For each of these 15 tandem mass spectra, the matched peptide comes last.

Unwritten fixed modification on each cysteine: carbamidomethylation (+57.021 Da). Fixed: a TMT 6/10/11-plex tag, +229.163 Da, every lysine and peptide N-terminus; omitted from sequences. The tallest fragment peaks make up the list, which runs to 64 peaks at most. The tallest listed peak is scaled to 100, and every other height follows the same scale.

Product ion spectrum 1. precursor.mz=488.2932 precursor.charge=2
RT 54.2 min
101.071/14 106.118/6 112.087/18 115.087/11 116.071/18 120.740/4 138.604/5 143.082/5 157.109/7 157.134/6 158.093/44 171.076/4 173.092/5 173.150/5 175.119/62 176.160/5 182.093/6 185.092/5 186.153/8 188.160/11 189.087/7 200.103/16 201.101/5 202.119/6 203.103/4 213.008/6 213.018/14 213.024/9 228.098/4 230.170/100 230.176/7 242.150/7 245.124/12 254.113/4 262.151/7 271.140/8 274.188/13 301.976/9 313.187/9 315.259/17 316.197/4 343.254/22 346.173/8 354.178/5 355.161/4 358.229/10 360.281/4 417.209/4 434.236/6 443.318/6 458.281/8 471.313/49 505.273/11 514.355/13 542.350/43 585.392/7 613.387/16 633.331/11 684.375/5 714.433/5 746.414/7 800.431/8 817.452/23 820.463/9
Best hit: LQAATSR
Assignment confidence: 99%
Elemental formula: C38[13C]4H75N12[15N]O13
Assigned peaks: 230.170 -> cleaved tag, 175.119 -> y1, 471.313 -> b2, 158.093 -> y1-NH3, 542.350 -> b3, 343.254 -> b1, 112.087 -> R-NH3 immonium, 315.259 -> a1, 613.387 -> b4, 200.103 -> internal-QA, 101.071 -> Q immonium, 514.355 -> a3, 245.124 -> y2-NH3, 115.087 -> internal-AA-CO, 633.331 -> y6, 505.273 -> y5, 271.140 -> internal-QAA, 346.173 -> y3-NH3, 585.392 -> a4, 157.109 -> y1-H2O, 262.151 -> y2, 189.087 -> internal-TS, 434.236 -> y4, 443.318 -> a2, 714.433 -> b5, 173.092 -> internal-AT, 143.082 -> internal-AA, 417.209 -> y4-NH3, 171.076 -> internal-TS-H2O

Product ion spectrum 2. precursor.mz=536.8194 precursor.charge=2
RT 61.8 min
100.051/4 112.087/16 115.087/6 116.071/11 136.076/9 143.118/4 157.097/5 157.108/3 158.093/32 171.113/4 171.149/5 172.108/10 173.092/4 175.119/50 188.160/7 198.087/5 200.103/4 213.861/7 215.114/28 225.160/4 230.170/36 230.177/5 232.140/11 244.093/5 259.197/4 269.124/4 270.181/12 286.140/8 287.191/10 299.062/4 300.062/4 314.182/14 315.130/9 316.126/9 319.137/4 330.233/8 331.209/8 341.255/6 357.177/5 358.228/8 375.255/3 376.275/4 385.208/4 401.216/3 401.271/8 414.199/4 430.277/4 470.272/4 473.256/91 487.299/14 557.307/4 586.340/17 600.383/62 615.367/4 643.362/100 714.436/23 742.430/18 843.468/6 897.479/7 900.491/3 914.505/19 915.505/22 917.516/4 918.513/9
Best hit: GADIGVVGR
Assignment confidence: 99%
Elemental formula: C43[13C]4H82N13[15N]O14
From protein: Uridine 5'-monophosphate synthase (r-l, Q01637)
Assigned peaks: 643.362 -> b5, 473.256 -> b3, 600.383 -> y6, 175.119 -> y1, 230.170 -> cleaved tag, 158.093 -> y1-NH3, 215.114 -> y2-NH3, 714.436 -> a6, 742.430 -> b6, 586.340 -> b4, 112.087 -> R-NH3 immonium, 487.299 -> y5, 314.182 -> y3-NH3, 270.181 -> internal-IGV, 232.140 -> y2, 287.191 -> b1, 286.140 -> internal-DIG, 330.233 -> a2, 331.209 -> y3, 358.228 -> b2, 357.177 -> internal-ADIG, 157.097 -> internal-GV, 615.367 -> a5, 171.113 -> internal-IG, 143.118 -> internal-IG-CO, 385.208 -> internal-DIGV, 430.277 -> y4, 259.197 -> a1, 470.272 -> y5-NH3, 157.108 -> y1-H2O

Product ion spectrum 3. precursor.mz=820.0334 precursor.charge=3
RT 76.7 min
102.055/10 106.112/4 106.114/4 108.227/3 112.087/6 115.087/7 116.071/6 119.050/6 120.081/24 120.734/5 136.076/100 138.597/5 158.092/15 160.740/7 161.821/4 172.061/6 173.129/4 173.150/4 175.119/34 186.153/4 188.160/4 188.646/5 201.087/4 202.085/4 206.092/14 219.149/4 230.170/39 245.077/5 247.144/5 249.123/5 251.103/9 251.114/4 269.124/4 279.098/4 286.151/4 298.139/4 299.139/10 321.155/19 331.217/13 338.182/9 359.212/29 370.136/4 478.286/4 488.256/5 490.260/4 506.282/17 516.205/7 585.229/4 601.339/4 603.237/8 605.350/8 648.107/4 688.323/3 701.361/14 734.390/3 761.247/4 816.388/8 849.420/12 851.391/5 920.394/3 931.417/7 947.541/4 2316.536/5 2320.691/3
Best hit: EFVEDYDDERDDSLYYR
Assignment confidence: 99%
Elemental formula: C105[13C]4H153N24[15N]O40
From protein: BcDNA.LD23634 (BcDNA.LD23634, Q9V3Y5)
Assigned peaks: 136.076 -> Y immonium, 230.170 -> cleaved tag, 175.119 -> y1, 359.212 -> b1, 120.081 -> F immonium, 321.155 -> y2-NH3, 506.282 -> b2, 158.092 -> y1-NH3, 701.361 -> y5, 331.217 -> a1, 849.420 -> b5, 102.055 -> E immonium, 251.103 -> internal-DY-CO, 338.182 -> y2, 605.350 -> b3, 816.388 -> y6, 931.417 -> y7, 516.205 -> internal-DDER, 112.087 -> R-NH3 immonium, 247.144 -> internal-FV, 245.077 -> internal-ED, 219.149 -> internal-FV-CO, 478.286 -> a2, 279.098 -> internal-DY, 286.151 -> internal-ER, 734.390 -> b4

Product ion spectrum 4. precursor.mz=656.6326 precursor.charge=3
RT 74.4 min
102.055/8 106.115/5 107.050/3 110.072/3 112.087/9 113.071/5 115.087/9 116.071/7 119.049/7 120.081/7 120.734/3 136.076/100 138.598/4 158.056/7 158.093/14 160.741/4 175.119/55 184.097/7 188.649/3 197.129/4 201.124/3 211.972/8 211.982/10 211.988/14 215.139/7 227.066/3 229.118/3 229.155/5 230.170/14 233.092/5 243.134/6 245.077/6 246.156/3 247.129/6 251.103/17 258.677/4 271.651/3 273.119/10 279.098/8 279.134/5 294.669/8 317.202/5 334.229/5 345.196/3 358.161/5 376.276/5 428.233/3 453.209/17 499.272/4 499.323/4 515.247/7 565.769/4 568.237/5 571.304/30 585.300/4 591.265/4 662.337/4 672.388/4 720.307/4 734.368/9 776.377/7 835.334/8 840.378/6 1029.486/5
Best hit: SRDYYDELEDYDR
Assignment confidence: 99%
Elemental formula: C82[13C]4H123N20[15N]O32
From protein: Pre-mRNA-splicing factor 38 (Prp38, Q7JVL3)
Assigned peaks: 136.076 -> Y immonium, 175.119 -> y1, 571.304 -> b3-NH3, 453.209 -> y3, 251.103 -> internal-DY-CO, 230.170 -> cleaved tag, 158.093 -> y1-NH3, 273.119 -> y2-NH3, 734.368 -> b4-NH3, 112.087 -> R-NH3 immonium, 279.098 -> internal-DY, 102.055 -> E immonium, 294.669 -> b3(2+), 515.247 -> b6(2+), 215.139 -> internal-EL-CO, 245.077 -> internal-DE, 243.134 -> internal-EL, 317.202 -> b1, 568.237 -> y4, 358.161 -> internal-DEL, 1029.486 -> b6, 227.066 -> internal-DE-H2O

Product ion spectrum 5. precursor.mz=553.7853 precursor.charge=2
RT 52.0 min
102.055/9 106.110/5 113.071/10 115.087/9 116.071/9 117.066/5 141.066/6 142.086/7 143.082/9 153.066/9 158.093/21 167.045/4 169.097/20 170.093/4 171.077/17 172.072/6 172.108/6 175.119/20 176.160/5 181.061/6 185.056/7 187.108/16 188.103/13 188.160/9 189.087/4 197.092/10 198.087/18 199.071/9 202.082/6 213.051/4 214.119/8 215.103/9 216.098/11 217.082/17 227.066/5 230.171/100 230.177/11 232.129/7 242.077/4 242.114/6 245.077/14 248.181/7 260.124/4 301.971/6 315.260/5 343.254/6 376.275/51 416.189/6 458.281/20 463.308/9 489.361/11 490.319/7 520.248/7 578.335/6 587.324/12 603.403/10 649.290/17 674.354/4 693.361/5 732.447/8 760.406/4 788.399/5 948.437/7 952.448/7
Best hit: LDESNSGR
Assignment confidence: 99%
Elemental formula: C41[13C]4H76N13[15N]O18
From protein: tRNA (adenine(58)-N(1))-methyltransferase non-catalytic subunit TRM6 (Trmt6, Q8MS69)
Assigned peaks: 230.171 -> cleaved tag, 158.093 -> y1-NH3, 458.281 -> b2, 175.119 -> y1, 649.290 -> y6, 587.324 -> b3, 102.055 -> E immonium, 520.248 -> y5, 343.254 -> b1, 416.189 -> y4-NH3, 788.399 -> b5, 315.260 -> a1, 760.406 -> a5, 674.354 -> b4

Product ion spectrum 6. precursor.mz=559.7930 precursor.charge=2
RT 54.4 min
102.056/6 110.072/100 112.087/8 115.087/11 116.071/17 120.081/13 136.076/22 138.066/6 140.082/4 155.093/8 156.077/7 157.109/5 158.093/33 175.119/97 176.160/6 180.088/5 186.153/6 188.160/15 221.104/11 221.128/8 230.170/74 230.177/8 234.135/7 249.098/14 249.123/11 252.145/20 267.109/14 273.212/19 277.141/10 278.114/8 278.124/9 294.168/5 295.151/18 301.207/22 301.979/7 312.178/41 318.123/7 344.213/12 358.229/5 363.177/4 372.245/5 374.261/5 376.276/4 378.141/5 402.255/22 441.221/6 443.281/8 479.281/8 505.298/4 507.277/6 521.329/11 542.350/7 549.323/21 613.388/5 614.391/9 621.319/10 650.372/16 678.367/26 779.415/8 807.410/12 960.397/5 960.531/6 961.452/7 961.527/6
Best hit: ATFEEHR
Assignment confidence: 99%
Elemental formula: C46[13C]4H76N13[15N]O15
From protein: Dipeptidase B, isoform A (Dip-B, Q9VFQ9)
Assigned peaks: 110.072 -> H immonium, 175.119 -> y1, 230.170 -> cleaved tag, 312.178 -> y2, 158.093 -> y1-NH3, 678.367 -> b4, 301.207 -> b1, 402.255 -> b2, 549.323 -> b3, 273.212 -> a1, 295.151 -> y2-NH3, 650.372 -> a4, 267.109 -> internal-EH, 249.098 -> internal-EH-H2O, 120.081 -> F immonium, 807.410 -> b5, 521.329 -> a3, 249.123 -> internal-TF, 779.415 -> a5, 112.087 -> R-NH3 immonium, 221.128 -> internal-TF-CO, 102.056 -> E immonium, 441.221 -> y3, 294.168 -> y2-H2O, 157.109 -> y1-H2O, 374.261 -> a2

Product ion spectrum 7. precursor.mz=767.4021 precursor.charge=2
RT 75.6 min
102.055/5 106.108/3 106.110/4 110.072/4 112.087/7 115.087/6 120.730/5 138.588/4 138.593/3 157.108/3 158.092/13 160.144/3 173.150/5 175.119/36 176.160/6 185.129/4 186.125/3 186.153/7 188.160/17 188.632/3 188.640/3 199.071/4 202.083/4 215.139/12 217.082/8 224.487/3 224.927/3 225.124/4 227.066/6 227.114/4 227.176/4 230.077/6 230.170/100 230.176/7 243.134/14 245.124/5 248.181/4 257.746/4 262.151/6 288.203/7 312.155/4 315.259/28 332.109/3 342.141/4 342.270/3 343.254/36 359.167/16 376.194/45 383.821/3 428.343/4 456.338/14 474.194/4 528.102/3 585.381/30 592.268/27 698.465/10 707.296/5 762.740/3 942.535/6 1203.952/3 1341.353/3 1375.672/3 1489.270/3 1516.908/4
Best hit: LIELEDTDNSR
Assignment confidence: 99%
Elemental formula: C61[13C]4H109N16[15N]O25
Assigned peaks: 230.170 -> cleaved tag, 376.194 -> y3, 175.119 -> y1, 343.254 -> b1, 585.381 -> b3, 315.259 -> a1, 592.268 -> y5, 359.167 -> y3-NH3, 456.338 -> b2, 243.134 -> internal-IE, 158.092 -> y1-NH3, 215.139 -> internal-IE-CO, 698.465 -> b4, 217.082 -> internal-DT, 112.087 -> R-NH3 immonium, 262.151 -> y2, 942.535 -> b6, 230.077 -> internal-DN, 245.124 -> y2-NH3, 102.055 -> E immonium, 707.296 -> y6, 199.071 -> internal-DT-H2O, 202.083 -> internal-NS, 428.343 -> a2, 225.124 -> internal-IE-H2O, 474.194 -> y4-NH3, 332.109 -> internal-DTD, 157.108 -> y1-H2O

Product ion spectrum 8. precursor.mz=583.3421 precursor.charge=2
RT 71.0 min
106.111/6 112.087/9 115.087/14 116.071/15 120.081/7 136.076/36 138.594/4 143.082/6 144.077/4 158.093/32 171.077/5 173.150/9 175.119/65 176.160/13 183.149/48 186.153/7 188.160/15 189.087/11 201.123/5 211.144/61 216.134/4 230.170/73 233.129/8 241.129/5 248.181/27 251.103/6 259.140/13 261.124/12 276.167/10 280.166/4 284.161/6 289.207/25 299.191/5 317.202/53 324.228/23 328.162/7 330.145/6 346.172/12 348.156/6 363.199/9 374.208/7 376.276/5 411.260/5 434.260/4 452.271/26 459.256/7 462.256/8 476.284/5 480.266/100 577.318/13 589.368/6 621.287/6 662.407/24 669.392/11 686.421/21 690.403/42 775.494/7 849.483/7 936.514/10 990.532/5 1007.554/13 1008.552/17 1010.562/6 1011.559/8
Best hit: SYPLLSTR
Assignment confidence: 99%
Elemental formula: C50[13C]4H89N12[15N]O15
Assigned peaks: 480.266 -> b2, 230.170 -> cleaved tag, 175.119 -> y1, 211.144 -> internal-PL, 317.202 -> b1, 183.149 -> internal-PL-CO, 690.403 -> b4, 136.076 -> Y immonium, 158.093 -> y1-NH3, 452.271 -> a2, 289.207 -> a1, 662.407 -> a4, 324.228 -> internal-PLL, 686.421 -> y6, 577.318 -> b3, 259.140 -> y2-NH3, 261.124 -> internal-YP, 346.172 -> y3-NH3, 189.087 -> internal-ST, 669.392 -> y6-NH3, 276.167 -> y2, 112.087 -> R-NH3 immonium, 363.199 -> y3, 462.256 -> b2-H2O, 233.129 -> internal-YP-CO, 849.483 -> y7, 374.208 -> internal-YPL, 459.256 -> y4-NH3, 589.368 -> y5, 411.260 -> internal-PLLS, 476.284 -> y4, 201.123 -> internal-LS, 171.077 -> internal-ST-H2O

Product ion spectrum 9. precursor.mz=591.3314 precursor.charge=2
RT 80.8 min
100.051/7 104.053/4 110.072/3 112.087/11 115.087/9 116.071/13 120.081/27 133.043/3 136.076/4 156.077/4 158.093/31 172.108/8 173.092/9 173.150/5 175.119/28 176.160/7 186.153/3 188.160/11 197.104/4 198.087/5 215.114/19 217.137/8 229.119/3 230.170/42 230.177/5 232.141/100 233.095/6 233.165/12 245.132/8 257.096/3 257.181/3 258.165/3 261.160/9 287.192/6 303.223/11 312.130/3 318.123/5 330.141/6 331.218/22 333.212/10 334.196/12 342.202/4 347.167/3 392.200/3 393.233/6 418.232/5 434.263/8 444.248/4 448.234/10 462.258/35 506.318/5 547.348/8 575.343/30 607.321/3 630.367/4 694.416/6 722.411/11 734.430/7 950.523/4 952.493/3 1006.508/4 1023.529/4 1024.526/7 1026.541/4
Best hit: TMLFLDGR
Assignment confidence: 99%
Elemental formula: C50[13C]4H89N12[15N]O14S
Assigned peaks: 232.141 -> y2, 230.170 -> cleaved tag, 462.258 -> b2, 158.093 -> y1-NH3, 575.343 -> b3, 175.119 -> y1, 120.081 -> F immonium, 331.218 -> b1, 215.114 -> y2-NH3, 233.165 -> internal-LF-CO, 303.223 -> a1, 722.411 -> b4, 112.087 -> R-NH3 immonium, 261.160 -> internal-LF, 245.132 -> internal-ML, 217.137 -> internal-ML-CO, 434.263 -> a2, 547.348 -> a3, 694.416 -> a4, 330.141 -> y3-NH3, 104.053 -> M immonium, 444.248 -> b2-H2O, 950.523 -> b6, 392.200 -> internal-MLF, 347.167 -> y3, 229.119 -> internal-LD, 607.321 -> y5

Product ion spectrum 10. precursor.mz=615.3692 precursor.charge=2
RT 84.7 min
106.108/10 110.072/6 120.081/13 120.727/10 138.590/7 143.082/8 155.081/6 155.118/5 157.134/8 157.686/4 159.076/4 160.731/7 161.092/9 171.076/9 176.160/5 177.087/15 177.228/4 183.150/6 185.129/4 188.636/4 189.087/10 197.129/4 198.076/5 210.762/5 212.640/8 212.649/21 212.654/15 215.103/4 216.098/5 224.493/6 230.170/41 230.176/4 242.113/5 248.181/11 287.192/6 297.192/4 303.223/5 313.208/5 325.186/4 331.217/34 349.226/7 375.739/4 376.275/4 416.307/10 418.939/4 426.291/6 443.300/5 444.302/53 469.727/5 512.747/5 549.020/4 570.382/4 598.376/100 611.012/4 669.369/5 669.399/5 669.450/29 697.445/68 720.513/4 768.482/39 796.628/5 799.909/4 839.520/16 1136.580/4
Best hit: TLPGVAALTSA
Assignment confidence: 99%
Elemental formula: C52[13C]4H97N12[15N]O17
From protein: Phosphoglycerate kinase (Pgk, Q01604)
Assigned peaks: 598.376 -> b4, 697.445 -> b5, 444.302 -> b2, 230.170 -> cleaved tag, 768.482 -> b6, 331.217 -> b1, 669.450 -> a5, 839.520 -> b7, 177.087 -> y2, 189.087 -> internal-TS, 416.307 -> a2, 171.076 -> internal-TS-H2O, 161.092 -> internal-TS-CO, 157.134 -> internal-AL-CO, 143.082 -> internal-AA, 426.291 -> b2-H2O, 155.081 -> internal-PG, 303.223 -> a1, 325.186 -> internal-PGVA, 159.076 -> y2-H2O, 570.382 -> a4, 185.129 -> internal-AL

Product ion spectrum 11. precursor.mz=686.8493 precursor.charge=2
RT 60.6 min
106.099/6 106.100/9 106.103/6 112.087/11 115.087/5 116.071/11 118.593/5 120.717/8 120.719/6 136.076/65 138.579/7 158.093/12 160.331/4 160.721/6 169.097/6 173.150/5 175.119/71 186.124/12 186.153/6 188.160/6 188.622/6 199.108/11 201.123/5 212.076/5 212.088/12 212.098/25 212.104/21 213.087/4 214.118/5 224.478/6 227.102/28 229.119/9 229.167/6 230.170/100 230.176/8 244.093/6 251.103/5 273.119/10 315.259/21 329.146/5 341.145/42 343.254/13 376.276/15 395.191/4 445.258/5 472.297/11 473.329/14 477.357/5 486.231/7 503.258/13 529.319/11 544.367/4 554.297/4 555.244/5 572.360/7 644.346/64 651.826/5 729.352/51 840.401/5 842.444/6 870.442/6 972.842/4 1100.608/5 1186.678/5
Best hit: LEGDPENVDR
Assignment confidence: 99%
Elemental formula: C54[13C]4H94N15[15N]O22
From protein: Drosophila dodeca-satellite protein 1 (Dp1, Q9U982)
Assigned peaks: 230.170 -> cleaved tag, 175.119 -> y1, 644.346 -> b4, 729.352 -> y6, 341.145 -> internal-PEN, 315.259 -> a1, 343.254 -> b1, 503.258 -> y4, 158.093 -> y1-NH3, 529.319 -> b3, 472.297 -> b2, 112.087 -> R-NH3 immonium, 273.119 -> y2-NH3, 486.231 -> y4-NH3, 870.442 -> b6, 842.444 -> a6, 555.244 -> internal-PENVD, 329.146 -> internal-NVD

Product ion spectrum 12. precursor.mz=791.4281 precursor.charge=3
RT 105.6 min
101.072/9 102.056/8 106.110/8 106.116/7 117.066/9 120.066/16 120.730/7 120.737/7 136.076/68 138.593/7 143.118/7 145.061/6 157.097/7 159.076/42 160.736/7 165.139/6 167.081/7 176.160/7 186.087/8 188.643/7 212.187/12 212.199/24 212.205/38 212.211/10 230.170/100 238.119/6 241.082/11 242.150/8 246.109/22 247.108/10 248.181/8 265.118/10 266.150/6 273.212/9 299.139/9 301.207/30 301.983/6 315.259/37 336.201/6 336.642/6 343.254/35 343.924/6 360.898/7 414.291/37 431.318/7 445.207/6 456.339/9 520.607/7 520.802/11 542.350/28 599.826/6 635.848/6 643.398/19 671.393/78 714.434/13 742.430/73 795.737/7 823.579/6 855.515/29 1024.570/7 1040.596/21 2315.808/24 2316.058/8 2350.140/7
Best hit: ALQEALQGLYYTATTGVVSGT
Assignment confidence: 90%
Elemental formula: C103[13C]4H171N24[15N]O35
From protein: CDK-activating kinase assembly factor MAT1 (Mat1, Q8SX08)
Assigned peaks: 230.170 -> cleaved tag, 671.393 -> b4, 742.430 -> b5, 136.076 -> Y immonium, 159.076 -> y2-H2O, 414.291 -> b2, 301.207 -> b1, 855.515 -> b6, 542.350 -> b3, 246.109 -> y3-H2O, 1040.596 -> b8, 643.398 -> a4, 120.066 -> y1, 714.434 -> a5, 265.118 -> internal-YT, 247.108 -> internal-YT-H2O, 101.072 -> Q immonium, 273.212 -> a1, 117.066 -> internal-SG-CO, 242.150 -> internal-LQ, 186.087 -> internal-QG, 102.056 -> y1-H2O, 157.097 -> internal-GV, 145.061 -> internal-SG

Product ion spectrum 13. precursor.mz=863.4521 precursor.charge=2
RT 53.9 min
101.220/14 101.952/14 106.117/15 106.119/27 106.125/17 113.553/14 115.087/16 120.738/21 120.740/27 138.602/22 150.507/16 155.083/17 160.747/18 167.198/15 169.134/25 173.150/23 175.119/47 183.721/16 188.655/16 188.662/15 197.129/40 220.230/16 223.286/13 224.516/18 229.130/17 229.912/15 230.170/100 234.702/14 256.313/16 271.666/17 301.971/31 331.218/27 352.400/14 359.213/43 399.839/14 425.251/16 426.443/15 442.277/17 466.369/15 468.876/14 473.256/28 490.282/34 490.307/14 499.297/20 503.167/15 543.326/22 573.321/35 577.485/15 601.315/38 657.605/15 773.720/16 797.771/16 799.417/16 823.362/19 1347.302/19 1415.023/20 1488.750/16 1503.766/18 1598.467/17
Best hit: ENQPTPSAETPVAR
Assignment confidence: 99%
Elemental formula: C70[13C]4H121N20[15N]O26
Assigned peaks: 230.170 -> cleaved tag, 175.119 -> y1, 359.213 -> b1, 601.315 -> b3, 573.321 -> a3, 473.256 -> b2, 331.218 -> a1, 543.326 -> y5, 229.130 -> y2-NH3, 442.277 -> y4, 799.417 -> b5, 425.251 -> y4-NH3

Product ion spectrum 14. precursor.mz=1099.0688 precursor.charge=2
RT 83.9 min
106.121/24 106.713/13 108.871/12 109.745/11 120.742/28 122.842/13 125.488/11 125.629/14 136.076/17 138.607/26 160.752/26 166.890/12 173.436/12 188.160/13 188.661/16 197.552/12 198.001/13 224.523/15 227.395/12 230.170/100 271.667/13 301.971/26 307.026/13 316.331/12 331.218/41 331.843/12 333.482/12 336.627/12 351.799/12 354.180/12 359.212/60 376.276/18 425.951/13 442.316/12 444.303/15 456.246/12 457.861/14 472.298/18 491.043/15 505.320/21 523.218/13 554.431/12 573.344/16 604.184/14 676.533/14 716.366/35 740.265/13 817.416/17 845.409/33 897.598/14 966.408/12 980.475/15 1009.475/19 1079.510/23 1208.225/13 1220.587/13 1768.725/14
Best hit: ELEDEYAAVLGASDEK
Assignment confidence: 90%
Elemental formula: C90[13C]8H155N19[15N]2O35
From protein: LD24839p (Dmel\CG15141, Q9VJE3)
Assigned peaks: 230.170 -> cleaved tag, 359.212 -> b1, 331.218 -> a1, 716.366 -> b4, 845.409 -> b5, 1079.510 -> b7, 505.320 -> y2, 376.276 -> y1, 472.298 -> b2, 136.076 -> Y immonium, 817.416 -> a5, 573.344 -> a3, 444.303 -> a2

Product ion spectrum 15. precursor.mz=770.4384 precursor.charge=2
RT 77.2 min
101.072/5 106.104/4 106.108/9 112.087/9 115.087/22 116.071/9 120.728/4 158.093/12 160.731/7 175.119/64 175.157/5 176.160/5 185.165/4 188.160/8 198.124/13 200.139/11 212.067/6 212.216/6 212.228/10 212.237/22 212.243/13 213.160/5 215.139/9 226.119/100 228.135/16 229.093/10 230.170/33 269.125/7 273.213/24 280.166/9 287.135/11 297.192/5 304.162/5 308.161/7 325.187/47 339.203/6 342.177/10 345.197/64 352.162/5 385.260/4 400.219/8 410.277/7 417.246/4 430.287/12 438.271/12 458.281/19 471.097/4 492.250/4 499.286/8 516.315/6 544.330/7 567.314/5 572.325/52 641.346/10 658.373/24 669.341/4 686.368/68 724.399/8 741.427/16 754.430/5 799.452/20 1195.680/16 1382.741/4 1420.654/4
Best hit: DLNNLPQVLER
Assignment confidence: 99%
Elemental formula: C64[13C]4H115N18[15N]O21
From protein: Protein claret segregational (ncd, P20480)
Assigned peaks: 226.119 -> internal-PQ, 686.368 -> b4, 175.119 -> y1, 345.197 -> b1, 572.325 -> b3, 325.187 -> internal-NLP, 230.170 -> cleaved tag, 658.373 -> a4, 799.452 -> b5, 458.281 -> b2, 741.427 -> y6, 228.135 -> internal-LN, 1195.680 -> y10, 198.124 -> internal-PQ-CO, 430.287 -> a2, 438.271 -> internal-LPQV, 158.093 -> y1-NH3, 200.139 -> internal-LN-CO, 287.135 -> y2-NH3, 342.177 -> internal-LNN, 229.093 -> internal-NN, 112.087 -> R-NH3 immonium, 400.219 -> y3-NH3, 724.399 -> y6-NH3, 499.286 -> y4-NH3, 544.330 -> a3, 339.203 -> internal-LPQ, 516.315 -> y4, 213.160 -> internal-VL, 304.162 -> y2, 101.072 -> Q immonium, 567.314 -> internal-PQVLE, 417.246 -> y3, 669.341 -> b4-NH3, 185.165 -> internal-VL-CO

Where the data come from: The sample comes from Drosophila melanogaster. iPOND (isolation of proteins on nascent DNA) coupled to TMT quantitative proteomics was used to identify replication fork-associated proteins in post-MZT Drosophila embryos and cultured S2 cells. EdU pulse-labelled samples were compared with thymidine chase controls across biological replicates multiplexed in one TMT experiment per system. Peptides were generated by digestion with trypsin. Fragmentation method: HCD.